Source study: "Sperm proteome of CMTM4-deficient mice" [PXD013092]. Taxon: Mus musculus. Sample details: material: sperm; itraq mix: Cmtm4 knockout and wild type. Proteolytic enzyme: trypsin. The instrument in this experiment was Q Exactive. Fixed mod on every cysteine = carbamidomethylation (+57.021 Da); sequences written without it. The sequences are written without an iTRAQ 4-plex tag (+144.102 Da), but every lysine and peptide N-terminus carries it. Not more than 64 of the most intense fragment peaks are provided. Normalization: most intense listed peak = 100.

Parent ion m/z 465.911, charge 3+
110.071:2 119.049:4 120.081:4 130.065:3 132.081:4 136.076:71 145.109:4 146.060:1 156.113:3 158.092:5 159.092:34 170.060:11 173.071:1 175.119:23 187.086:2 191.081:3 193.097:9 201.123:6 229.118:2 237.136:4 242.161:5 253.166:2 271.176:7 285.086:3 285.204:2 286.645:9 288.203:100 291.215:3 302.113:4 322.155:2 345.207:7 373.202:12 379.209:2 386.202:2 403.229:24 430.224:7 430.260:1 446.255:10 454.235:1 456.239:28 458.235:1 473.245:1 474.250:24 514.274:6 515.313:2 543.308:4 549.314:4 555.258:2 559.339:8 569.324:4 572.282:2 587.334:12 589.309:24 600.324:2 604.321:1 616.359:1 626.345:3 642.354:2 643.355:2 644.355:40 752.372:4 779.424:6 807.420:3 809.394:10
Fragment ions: 136.076 [immonium Y]; 145.109 [tag ion]; 158.092 [y1-NH3]; 159.092 [immonium W]; 175.119 [y1]; 201.123 [int. DI-CO]; 229.118 [int. DI]; 242.161 [b1]; 271.176 [y2-NH3]; 286.645 [y4-NH3++]; 288.203 [y2]; 302.113 [int. WD]; 345.207 [a2]; 373.202 [b2]; 386.202 [y3-NH3]; 403.229 [y3]; 446.255 [a3]; 456.239 [b3-H2O]; 474.250 [b3]; 559.339 [a4]; 569.324 [b4-H2O]; 572.282 [y4-NH3]; 587.334 [b4]; 589.309 [y4]; 616.359 [a5]; 626.345 [b5-H2O]; 644.355 [b5]; 752.372 [y5]; 779.424 [a6]; 807.420 [b6]; 809.394 [y6]
Best hit: PMTLGYWDIR (0.99)
Modified residues: only the fixed ones | Formula: C62[13C]3H98N15[15N]O16S | Theoretical neutral mass: 1394.7138 Da | Intensity explained: 83% | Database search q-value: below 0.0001 | Stretches of unproven order: none